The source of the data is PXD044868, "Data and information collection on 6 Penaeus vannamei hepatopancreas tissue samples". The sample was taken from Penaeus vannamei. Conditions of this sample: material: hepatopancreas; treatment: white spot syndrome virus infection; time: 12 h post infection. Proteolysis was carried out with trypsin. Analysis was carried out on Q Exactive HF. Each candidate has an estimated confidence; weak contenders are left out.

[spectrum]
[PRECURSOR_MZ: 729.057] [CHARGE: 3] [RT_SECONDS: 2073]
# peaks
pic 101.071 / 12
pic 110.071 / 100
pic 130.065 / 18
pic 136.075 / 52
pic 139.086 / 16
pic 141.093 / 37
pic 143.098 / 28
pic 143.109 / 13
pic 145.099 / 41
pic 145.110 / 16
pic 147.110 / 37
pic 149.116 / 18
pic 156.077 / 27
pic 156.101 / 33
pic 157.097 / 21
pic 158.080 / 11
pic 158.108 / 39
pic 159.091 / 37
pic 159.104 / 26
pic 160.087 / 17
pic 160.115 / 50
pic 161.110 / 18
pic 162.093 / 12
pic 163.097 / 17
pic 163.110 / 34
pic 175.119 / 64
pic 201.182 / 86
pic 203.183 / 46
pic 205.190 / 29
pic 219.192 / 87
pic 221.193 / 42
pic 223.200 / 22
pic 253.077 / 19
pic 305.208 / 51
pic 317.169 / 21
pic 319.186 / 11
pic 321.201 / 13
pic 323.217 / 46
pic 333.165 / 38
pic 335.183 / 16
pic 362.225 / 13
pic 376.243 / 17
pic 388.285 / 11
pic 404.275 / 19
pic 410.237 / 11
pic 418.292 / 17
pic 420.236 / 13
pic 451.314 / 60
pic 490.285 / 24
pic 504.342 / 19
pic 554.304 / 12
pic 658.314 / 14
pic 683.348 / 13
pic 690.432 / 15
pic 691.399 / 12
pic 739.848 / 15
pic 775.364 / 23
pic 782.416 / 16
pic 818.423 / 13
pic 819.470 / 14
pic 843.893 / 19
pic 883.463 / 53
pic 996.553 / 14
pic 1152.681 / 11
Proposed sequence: K[+304.2054]AWEAANNITVEELHR
Conf.: 95%
Monoisotopic mass: 2184.1594 Da
Matched intensity: 21%
Bonds covered: 9 of 15
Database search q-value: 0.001
Protein match: Septin (C7M84_019190, A0A3R7PEA4)
Position in protein: 359-374
Protein's organism: Penaeus vannamei
Neutral mass: 2184.149 Da
Order not shown by the fragments: K1-A2, A5-N8, E13-H15
Explained peaks: {"immonium H": 110.071, "immonium W": 159.091, "y1+": 175.119, "b4++": 410.237, "b2+": 504.342, "y4+": 554.304, "y5+": 683.348, "b3+": 690.432, "y6+": 782.416, "b4+": 819.470, "y7+": 883.463, "y8+": 996.553}